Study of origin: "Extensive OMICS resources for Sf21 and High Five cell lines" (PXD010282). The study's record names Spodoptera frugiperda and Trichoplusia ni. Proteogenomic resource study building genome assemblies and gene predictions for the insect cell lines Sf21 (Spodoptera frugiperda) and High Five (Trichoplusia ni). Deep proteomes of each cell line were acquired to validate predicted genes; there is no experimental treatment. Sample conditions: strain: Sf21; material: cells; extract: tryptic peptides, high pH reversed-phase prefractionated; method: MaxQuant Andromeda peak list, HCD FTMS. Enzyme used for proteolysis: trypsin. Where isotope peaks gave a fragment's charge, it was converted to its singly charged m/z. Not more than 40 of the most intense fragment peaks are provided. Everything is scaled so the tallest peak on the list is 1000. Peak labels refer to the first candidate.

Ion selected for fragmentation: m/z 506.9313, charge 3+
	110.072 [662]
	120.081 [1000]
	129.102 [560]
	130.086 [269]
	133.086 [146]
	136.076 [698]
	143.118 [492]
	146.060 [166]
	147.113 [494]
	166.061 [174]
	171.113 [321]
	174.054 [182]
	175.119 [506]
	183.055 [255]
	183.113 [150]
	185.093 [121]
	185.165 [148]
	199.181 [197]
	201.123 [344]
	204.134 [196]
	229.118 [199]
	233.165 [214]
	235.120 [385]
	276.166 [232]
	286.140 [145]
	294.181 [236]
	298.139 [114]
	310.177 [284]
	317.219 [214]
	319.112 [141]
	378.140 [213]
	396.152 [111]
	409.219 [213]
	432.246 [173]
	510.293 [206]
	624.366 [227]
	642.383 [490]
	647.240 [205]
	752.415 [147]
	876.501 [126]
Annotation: 110.07 [Imm-H], 129.10 [y1-H2O], 130.09 [y1-NH3], 147.11 [y1], 201.12 [a2], 204.13 [y2], 229.12 [b2], 286.14 [b3], 317.22 [y3], 432.25 [y4], 642.38 [y6], 876.50 [y8]
Proposed peptides: {"IDGLEDPHPLN(+0.98)LGK": "99%"}
Formula: C67H107N17O23 | Precursor mass error: -0.3 ppm | Intensity explained: 34% | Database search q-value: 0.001 | Measured neutral mass: 1517.772 Da